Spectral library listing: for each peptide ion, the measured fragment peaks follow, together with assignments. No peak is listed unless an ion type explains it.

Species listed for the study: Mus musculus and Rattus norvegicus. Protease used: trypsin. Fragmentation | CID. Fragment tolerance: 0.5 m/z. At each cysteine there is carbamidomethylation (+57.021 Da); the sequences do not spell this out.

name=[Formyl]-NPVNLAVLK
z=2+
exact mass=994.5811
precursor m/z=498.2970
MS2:
240.0; 16 [b2]
260.1; 14 [y2]
311.2; 21 [a3]
339.2; 27 [b3]
359.2; 20 [y3]
427.3; 72 [y8^2]
430.3; 25 [y4]
453.2; 9 [b4]
543.5; 16 [y5]
566.3; 16 [b5]
637.3; 21 [b6]
657.4; 100 [y6]
736.4; 17 [b7]
756.6; 10 [y7]
849.5; 9 [b8]
ID confidence: probable, 90%